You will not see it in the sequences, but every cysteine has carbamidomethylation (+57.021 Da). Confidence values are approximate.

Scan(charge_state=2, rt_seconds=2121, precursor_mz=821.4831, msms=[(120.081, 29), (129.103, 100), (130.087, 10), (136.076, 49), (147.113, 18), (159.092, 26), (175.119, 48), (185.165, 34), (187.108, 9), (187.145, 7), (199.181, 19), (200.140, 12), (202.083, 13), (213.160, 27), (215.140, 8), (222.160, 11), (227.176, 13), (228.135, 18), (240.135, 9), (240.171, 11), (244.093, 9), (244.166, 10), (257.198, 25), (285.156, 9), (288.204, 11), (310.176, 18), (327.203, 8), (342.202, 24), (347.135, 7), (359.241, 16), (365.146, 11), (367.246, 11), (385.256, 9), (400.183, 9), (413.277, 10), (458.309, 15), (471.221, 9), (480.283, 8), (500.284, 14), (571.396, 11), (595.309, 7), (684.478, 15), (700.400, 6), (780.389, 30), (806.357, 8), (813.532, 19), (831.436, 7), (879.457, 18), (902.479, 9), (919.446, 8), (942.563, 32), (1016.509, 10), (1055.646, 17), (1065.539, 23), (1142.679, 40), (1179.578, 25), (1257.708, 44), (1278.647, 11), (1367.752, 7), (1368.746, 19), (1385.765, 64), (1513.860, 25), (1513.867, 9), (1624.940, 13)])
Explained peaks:
- y1 +R, 175.119
- y2 +I, 288.204
- y3 +A, 359.241
- y4 +V, 458.309
- y5 +I, 571.396
- y6 +L, 684.478
- y8 +EE, 942.563
- y9 +L, 1055.646
- y10 +S, 1142.679
- y11 +D, 1257.708
- y12 +Q, 1385.765
- y13 +K, 1513.860
- b2 +KK, 257.198
- b3 +Q, 385.256
- b4 +D, 500.284
- b6 +SL, 700.400
- y12-H2O, 1367.752
- y12-NH3, 1368.746
- b2-NH3, 240.171
- b3-H2O, 367.246
Leading candidate: KKQDSLEELIVAIR
Chance of being right: 0.99
Theoretical neutral mass: 1640.9461 Da | Precursor mass error: +3.4 ppm | Share of listed intensity explained: 37% | Backbone bonds with an ion: 12 of 13 | From protein: DnaJ protein, putative (PF3D7_1473200, Q8IKA6) | Location: 382-395 | Species: Plasmodium falciparum | Precursor neutral mass: 1640.952 Da | Order not shown by the fragments: none
Probable co-eluting peptide: VLNSYWVGQDAVYK (2+), giving y1 147.113, b2 213.160, y2 310.176, b3 327.203, y4 480.283, y5 595.309, y7 780.389, y8 879.457, y9 1065.539

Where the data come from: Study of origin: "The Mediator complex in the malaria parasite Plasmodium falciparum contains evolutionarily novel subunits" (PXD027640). The sample was obtained from Plasmodium falciparum 3D7. Conditions of this sample: strain: 3D7; genotype: PfMed31 HA-tagged; treatment: bait: PfMed31-HA. Proteolytic enzyme: trypsin. Analysis was carried out on Q Exactive.